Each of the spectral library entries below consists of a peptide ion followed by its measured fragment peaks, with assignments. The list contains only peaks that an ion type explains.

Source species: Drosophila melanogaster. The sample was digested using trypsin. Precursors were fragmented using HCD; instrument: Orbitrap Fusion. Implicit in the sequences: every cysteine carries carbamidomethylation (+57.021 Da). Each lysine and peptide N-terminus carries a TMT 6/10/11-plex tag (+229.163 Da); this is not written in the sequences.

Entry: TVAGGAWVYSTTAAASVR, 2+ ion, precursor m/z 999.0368
136.076 | 26 "immonium Y";
159.091 | 12 "immonium W";
175.119 | 33 "y1";
230.170 | 100 "cleaved tag";
274.187 | 9 "y2";
331.217 | 46 "b1";
402.292 | 16 "a2";
430.287 | 22 "b2";
501.324 | 23 "b3";
558.345 | 16 "b4";
615.367 | 22 "b5";
658.407 | 15 "a6";
686.403 | 26 "b6";
776.427 | 15 "y8";
863.459 | 17 "y9";
872.481 | 23 "b7";
971.550 | 28 "b8";
990.029 | 11 "prec-H2O 2+";
1026.517 | 19 "y10";
1125.583 | 12 "y11";
1134.612 | 12 "b9";
1311.660 | 20 "y12";
1496.750 | 16 "y15";
1567.777 | 18 "y16";
1666.846 | 14 "y17"
Estimated confidence: 99%

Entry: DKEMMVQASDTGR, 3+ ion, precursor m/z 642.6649
112.087 | 9 "immonium R-NH3";
158.092 | 20 "y1-NH3";
159.076 | 5 "internal AS";
175.119 | 42 "y1";
230.170 | 61 "cleaved tag";
232.140 | 6 "y2";
316.161 | 6 "y3-NH3";
333.188 | 100 "y3";
345.197 | 17 "b1";
416.252 | 46 "b3 2+";
431.188 | 8 "y4-NH3";
448.215 | 6 "y4";
481.772 | 61 "b4 2+";
535.246 | 8 "y5";
547.292 | 61 "b5 2+";
596.826 | 32 "b6 2+";
606.283 | 22 "y6";
660.856 | 41 "b7 2+";
696.375 | 13 "b8 2+";
716.328 | 8 "y7-H2O";
717.317 | 7 "y7-NH3";
734.340 | 22 "y7";
788.394 | 5 "b10-H2O 2+";
791.399 | 22 "y12 2+";
797.404 | 17 "b10 2+";
833.411 | 18 "y8";
962.541 | 8 "b4";
964.451 | 13 "y9";
1093.581 | 11 "b5";
1095.488 | 9 "y10";
1224.534 | 11 "y11"
Estimated confidence: 99%

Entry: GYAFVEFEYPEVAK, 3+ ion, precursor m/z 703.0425
120.081 | 100 "immonium F";
136.075 | 68 "immonium Y";
199.107 | 27 "internal PE-CO";
201.123 | 2 "internal VE-CO";
227.102 | 38 "internal PE";
229.118 | 4 "internal VE";
230.170 | 30 "cleaved tag";
249.123 | 10 "internal EF-CO";
259.107 | 3 "internal EF-H2O";
261.123 | 2 "internal YP";
277.118 | 13 "internal EF";
287.191 | 7 "b1";
326.171 | 9 "internal PEV";
376.275 | 37 "y1";
386.741 | 10 "y5 2+";
390.166 | 3 "internal EYP";
422.259 | 7 "a2";
447.312 | 54 "y2";
450.254 | 14 "b2";
493.296 | 6 "a3";
521.291 | 35 "b3";
546.380 | 44 "y3";
640.365 | 13 "a4";
657.412 | 6 "y4-H2O";
668.360 | 73 "b4";
675.423 | 27 "y4";
739.433 | 7 "a5";
767.427 | 38 "b5";
772.475 | 52 "y5";
868.477 | 9 "a6";
896.470 | 75 "b6";
935.540 | 5 "y6";
1015.544 | 4 "a7";
1043.539 | 13 "b7";
1144.588 | 4 "a8";
1145.587 | 5 "a8 isotope";
1172.579 | 14 "b8";
1173.582 | 17 "b8 isotope"
Estimated confidence: 99%

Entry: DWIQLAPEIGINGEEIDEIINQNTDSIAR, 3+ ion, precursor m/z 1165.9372
172.071 | 7 "internal NG";
175.119 | 25 "y1";
187.071 | 5 "internal GE";
199.107 | 11 "internal PE-CO";
227.102 | 34 "internal PE";
229.129 | 5 "y2-NH3";
230.170 | 7 "cleaved tag";
243.134 | 5 "internal EI";
245.076 | 8 "internal DE";
246.156 | 15 "y2";
285.156 | 4 "internal GIN";
298.139 | 5 "internal APE";
301.114 | 9 "internal NGE";
316.113 | 8 "internal GEE";
340.150 | 5 "internal EID-H2O";
340.187 | 8 "internal PEI";
345.197 | 21 "b1";
358.160 | 6 "internal EID";
359.240 | 4 "y3";
397.207 | 16 "internal PEIG";
430.157 | 6 "internal NGEE";
446.272 | 38 "y4";
503.282 | 7 "a2";
531.276 | 29 "b2";
561.299 | 5 "y5";
616.366 | 8 "a3";
644.360 | 33 "b3";
662.346 | 6 "y6";
744.424 | 10 "a4";
772.418 | 85 "b4";
776.389 | 14 "y7";
857.509 | 9 "a5";
885.502 | 69 "b5";
904.449 | 10 "y8";
928.545 | 5 "a6";
956.539 | 100 "b6";
1001.462 | 8 "y9-NH3";
1018.489 | 35 "y9";
1131.575 | 25 "y10";
1132.576 | 26 "y10 isotope";
1182.633 | 13 "b8";
1183.636 | 15 "b8 isotope";
1244.661 | 8 "y11";
1245.661 | 9 "y11 isotope";
1295.716 | 5 "b9";
1296.719 | 7 "b9 isotope";
1352.739 | 5 "b10";
1353.742 | 9 "b10 isotope";
1373.700 | 9 "y12";
1488.728 | 11 "y13";
1489.730 | 16 "y13 isotope";
1601.810 | 5 "y14"
Estimated confidence: 99%

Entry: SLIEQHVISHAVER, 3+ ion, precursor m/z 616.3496
110.071 | 100 "immonium H";
175.119 | 26 "y1";
225.097 | 11 "internal SH";
230.170 | 43 "cleaved tag";
430.287 | 18 "b2";
469.267 | 18 "b6 2+";
543.370 | 20 "b3";
672.412 | 34 "b4";
698.357 | 17 "y6";
800.471 | 49 "b5";
811.441 | 35 "y7";
910.507 | 10 "y8"
Estimated confidence: 99%